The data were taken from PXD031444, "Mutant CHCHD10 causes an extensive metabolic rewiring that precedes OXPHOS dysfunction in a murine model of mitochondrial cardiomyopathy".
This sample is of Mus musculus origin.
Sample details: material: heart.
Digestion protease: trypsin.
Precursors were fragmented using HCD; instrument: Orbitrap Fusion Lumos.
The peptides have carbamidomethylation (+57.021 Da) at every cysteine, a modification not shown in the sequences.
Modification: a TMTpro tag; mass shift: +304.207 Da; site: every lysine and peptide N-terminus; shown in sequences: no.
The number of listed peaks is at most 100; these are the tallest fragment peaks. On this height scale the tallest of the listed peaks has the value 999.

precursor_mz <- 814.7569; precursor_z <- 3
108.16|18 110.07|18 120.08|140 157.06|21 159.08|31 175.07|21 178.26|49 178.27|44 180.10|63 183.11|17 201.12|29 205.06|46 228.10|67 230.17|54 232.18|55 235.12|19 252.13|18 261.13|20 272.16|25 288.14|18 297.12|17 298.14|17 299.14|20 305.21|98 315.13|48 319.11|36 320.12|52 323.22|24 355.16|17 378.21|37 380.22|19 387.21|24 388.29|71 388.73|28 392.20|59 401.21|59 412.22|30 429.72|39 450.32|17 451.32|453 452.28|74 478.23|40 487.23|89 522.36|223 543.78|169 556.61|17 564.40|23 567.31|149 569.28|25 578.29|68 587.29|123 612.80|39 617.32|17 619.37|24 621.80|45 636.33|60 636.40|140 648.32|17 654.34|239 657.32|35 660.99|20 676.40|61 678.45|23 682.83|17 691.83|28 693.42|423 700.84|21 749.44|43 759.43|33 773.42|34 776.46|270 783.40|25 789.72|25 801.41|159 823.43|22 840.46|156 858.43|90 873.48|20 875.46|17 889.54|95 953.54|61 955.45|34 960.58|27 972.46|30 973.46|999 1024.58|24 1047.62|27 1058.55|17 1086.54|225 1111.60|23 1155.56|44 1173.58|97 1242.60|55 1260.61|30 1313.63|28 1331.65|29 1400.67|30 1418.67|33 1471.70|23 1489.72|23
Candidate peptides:
1) FDSFGDLSSASAIM(+15.99)GNAK | 0.99
Bond coverage: 17 of 17 | Precursor neutral mass: 2441.249 Da | Peptide ends: one end was not made by the enzyme | Stretches of unproven order: none
Annotated peaks:
120.08  imm. F
157.06  internal SS-H2O
159.08  internal SA
175.07  internal SS
183.11  internal LS-H2O
201.12  internal LS
205.06  internal M(+15.99)G
261.13  internal IM(+15.99)
272.16  internal SAI
305.21  whole tag
319.11  internal M(+15.99)GN
320.12  internal FGD
412.22  y5-NH3 2+
451.32  y1
452.28  b1
522.36  y2
567.31  b2
619.37  y3-NH3
636.33  b3-H2O
636.40  y3
654.34  b3
676.40  y4-NH3
693.42  y4
773.42  a4
776.46  y5-CH4SO
783.40  b4-H2O
801.41  b4
823.43  y5-NH3
840.46  y5
858.43  b5
889.54  y6-CH4SO
953.54  y6
955.45  b6-H2O
960.58  y7-CH4SO
973.46  b6
1024.58  y7
1058.55  a7
1086.54  b7
1111.60  y8
1155.56  b8-H2O
1173.58  b8
1242.60  b9-H2O
1260.61  b9
1313.63  b10-H2O
1331.65  b10
1400.67  b11-H2O
1418.67  b11
1471.70  b12-H2O
1489.72  b12